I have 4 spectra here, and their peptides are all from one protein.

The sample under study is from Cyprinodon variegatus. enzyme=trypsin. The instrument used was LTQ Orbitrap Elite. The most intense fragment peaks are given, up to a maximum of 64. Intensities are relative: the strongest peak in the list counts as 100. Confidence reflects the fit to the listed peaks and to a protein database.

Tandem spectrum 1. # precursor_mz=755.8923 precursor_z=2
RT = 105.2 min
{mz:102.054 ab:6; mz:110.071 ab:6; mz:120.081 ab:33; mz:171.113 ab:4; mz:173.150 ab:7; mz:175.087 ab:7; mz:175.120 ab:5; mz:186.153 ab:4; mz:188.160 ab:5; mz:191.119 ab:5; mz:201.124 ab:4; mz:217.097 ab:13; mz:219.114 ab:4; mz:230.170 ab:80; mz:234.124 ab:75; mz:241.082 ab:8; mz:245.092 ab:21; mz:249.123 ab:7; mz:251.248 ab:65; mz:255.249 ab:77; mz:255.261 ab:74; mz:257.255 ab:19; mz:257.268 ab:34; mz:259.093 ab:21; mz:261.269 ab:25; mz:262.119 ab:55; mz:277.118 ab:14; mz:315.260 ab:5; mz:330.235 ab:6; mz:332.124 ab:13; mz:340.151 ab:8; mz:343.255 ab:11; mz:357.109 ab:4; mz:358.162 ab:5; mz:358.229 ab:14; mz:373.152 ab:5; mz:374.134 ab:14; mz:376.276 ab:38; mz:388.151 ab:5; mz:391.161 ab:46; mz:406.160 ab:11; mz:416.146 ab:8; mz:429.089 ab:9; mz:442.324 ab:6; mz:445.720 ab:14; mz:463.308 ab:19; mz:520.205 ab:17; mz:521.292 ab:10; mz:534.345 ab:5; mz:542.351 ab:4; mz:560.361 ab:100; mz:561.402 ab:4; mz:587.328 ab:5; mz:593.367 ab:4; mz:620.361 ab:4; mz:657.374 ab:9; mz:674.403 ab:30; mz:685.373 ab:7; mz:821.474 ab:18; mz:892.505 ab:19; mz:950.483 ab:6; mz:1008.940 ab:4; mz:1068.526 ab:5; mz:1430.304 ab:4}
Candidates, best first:
1. NFEEVAFNPSK(+229.16): very high, 99%
Interpreted peaks:
E immonium: 102.054
F immonium: 120.081
VA internal: 171.113
AF-28 internal: 191.119
AF internal: 219.114
cleaved tag: 230.170
a2: 234.124
EE-18 internal: 241.082
b2-17: 245.092
FE-28 internal: 249.123
EE internal: 259.093
b2: 262.119
FE internal: 277.118
EEV-18 internal: 340.151
EEV internal: 358.162
b3-18: 373.152
b3-17: 374.134
y1: 376.276
FEE-18 internal: 388.151
b3: 391.161
FEE internal: 406.160
y2: 463.308
b4: 520.205
y3-18: 542.351
y3: 560.361
y4-17: 657.374
y4: 674.403
y5: 821.474
y6: 892.505

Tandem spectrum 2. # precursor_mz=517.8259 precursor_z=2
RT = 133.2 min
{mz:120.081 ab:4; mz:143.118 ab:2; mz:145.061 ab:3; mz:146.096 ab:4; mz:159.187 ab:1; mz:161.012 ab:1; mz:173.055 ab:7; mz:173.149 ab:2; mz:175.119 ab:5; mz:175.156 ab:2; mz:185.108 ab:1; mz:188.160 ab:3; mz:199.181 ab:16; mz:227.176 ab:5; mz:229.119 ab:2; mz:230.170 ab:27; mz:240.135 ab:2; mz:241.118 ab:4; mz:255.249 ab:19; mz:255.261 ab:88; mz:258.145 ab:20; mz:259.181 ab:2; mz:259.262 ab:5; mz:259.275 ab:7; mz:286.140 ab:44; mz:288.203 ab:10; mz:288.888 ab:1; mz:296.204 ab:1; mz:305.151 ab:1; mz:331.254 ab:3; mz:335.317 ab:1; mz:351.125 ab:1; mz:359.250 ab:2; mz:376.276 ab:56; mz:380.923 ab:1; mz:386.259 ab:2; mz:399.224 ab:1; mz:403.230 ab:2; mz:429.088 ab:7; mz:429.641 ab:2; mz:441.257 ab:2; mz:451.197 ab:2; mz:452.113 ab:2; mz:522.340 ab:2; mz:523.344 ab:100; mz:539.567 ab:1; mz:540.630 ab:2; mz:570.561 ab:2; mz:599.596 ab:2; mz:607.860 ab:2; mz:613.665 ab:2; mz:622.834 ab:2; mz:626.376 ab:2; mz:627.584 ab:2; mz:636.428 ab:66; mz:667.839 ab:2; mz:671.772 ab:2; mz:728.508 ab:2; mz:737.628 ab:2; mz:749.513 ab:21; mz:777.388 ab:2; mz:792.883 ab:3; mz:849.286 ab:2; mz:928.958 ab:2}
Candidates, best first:
1. DGIILFK(+229.16): high, 95%
Interpreted peaks:
F immonium: 120.081
a2: 145.061
b2: 173.055
II-28 internal: 199.181
II internal: 227.176
cleaved tag: 230.170
a3: 258.145
b3: 286.140
y1-17: 359.250
y1: 376.276
b4: 399.224
y2: 523.344
y3: 636.428
y4: 749.513

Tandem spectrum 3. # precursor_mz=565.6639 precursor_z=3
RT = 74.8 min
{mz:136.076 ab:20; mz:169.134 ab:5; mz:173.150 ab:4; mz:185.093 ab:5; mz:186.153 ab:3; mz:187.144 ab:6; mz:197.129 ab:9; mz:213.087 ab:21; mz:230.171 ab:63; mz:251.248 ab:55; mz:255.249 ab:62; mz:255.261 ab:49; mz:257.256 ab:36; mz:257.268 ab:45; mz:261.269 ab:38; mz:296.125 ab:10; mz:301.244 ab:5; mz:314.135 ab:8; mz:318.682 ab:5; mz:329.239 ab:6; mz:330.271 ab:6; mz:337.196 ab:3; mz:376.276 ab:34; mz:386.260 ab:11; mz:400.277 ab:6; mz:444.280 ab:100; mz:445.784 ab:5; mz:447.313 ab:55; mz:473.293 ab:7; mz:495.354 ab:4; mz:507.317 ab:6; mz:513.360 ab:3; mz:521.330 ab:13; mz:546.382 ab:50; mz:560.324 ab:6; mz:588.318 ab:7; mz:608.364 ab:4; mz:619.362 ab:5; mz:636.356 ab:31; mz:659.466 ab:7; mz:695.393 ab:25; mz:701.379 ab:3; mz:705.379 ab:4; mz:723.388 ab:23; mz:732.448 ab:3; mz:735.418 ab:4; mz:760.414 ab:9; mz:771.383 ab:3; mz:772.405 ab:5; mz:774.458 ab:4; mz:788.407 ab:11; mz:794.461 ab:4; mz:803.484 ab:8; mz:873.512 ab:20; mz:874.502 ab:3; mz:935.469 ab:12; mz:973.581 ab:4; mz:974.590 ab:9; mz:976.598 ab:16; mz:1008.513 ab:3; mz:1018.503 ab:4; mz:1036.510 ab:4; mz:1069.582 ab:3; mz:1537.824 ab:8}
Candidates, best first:
1. YK(+229.16)DSPDTIVAK(+229.16): very high, 99%
Interpreted peaks:
Y immonium: 136.076
cleaved tag: 230.171
PDT-18 internal: 296.125
PDT internal: 314.135
b3^2: 318.682
y1: 376.276
y2: 447.313
b2: 521.330
y3: 546.382
K(+229.16)DS internal: 560.324
a3: 608.364
b3: 636.356
y4: 659.466
a4: 695.393
b4-18: 705.379
b4: 723.388
b6: 935.469
b7-18: 1018.503
b7: 1036.510

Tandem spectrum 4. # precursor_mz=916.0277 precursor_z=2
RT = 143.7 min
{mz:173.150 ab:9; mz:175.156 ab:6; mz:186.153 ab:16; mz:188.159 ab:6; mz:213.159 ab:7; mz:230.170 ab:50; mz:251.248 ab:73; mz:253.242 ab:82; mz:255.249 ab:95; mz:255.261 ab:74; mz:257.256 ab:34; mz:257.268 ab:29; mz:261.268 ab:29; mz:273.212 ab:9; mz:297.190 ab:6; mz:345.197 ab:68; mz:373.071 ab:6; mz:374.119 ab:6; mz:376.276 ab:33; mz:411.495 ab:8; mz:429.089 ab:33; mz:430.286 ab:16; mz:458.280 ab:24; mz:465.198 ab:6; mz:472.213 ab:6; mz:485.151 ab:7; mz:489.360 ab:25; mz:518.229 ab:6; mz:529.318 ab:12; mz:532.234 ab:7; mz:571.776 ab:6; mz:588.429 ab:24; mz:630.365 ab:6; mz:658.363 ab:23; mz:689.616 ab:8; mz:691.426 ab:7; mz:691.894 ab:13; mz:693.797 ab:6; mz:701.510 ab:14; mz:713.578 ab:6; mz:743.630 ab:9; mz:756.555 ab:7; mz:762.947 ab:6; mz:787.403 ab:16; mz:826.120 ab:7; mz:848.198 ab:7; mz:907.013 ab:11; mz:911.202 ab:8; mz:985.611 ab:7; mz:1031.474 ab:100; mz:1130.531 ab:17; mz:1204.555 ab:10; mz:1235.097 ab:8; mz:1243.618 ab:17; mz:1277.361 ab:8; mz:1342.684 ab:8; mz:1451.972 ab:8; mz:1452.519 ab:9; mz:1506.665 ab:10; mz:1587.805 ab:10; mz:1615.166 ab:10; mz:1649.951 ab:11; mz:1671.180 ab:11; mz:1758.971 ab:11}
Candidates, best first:
1. (+229.16)-DIAEEEDVLVLK(+229.16): very high, 99%
Interpreted peaks:
cleaved tag: 230.170
b1: 345.197
EED internal: 374.119
y1: 376.276
a2: 430.286
b2: 458.280
y2: 489.360
b3: 529.318
y3: 588.429
a4: 630.365
b4: 658.363
y4: 701.510
b5: 787.403
precursor-18^2: 907.013
b7: 1031.474
b8: 1130.531
b9: 1243.618
b10: 1342.684

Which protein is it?
Protein disulfide-isomerase (A0A3Q2CL87).

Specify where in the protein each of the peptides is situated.
DIAEEEDVLVLK (18-29), DGIILFK (200-206), NFEEVAFNPSK (375-385), YKDSPDTIVAK (413-423).

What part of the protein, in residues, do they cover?
41 of 512 residues; coverage 8%.